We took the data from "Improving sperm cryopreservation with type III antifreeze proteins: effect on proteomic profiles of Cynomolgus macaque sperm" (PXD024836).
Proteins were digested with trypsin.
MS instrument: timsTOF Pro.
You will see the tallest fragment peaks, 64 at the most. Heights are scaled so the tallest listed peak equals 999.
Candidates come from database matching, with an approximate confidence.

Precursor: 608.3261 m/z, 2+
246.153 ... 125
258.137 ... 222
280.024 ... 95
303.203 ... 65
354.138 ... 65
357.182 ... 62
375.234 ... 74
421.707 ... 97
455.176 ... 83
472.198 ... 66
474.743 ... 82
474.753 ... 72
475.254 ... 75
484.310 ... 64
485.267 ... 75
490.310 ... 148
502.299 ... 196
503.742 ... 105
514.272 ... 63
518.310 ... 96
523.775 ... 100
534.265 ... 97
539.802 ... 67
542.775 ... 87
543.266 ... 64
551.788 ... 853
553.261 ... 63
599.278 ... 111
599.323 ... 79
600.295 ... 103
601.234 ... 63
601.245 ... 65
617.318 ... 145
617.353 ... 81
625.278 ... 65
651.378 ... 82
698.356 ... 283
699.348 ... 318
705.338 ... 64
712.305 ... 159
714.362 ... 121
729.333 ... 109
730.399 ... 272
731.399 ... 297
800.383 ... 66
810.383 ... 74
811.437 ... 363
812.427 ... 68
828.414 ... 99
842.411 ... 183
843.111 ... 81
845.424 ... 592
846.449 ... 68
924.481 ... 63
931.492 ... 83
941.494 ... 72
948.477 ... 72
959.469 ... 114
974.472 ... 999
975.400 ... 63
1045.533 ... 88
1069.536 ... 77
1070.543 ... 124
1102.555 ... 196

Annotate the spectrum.
502.299: y4, 617.318: y5 +D, 730.399: y6 +L, 845.424: y7 +D, 974.472: y8 +E, 1102.555: y9 +K, 551.788: y9^2, 714.362: b6, 842.411: b7 +Q, 421.707: b7^2, 941.494: b8 +V, 1069.536: b9 +Q, 485.267: y4-17, 600.295: y5-17, 828.414: y7-17, 542.775: y9-18^2, 543.266: y9-17^2, 924.481: b8-17, 599.323: precursor-18^2, 472.198: internal DLDQ

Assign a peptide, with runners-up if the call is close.
- IKEDLDQVQK [0.99]

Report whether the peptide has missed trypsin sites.
The number of missed sites is 1: after K2.

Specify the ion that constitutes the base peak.
The signal at m/z 974.472 is annotated y8: the last 8 residues (EDLDQVQK), charge 1+.

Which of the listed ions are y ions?
y4, y5, y6, y7, y8 and y9.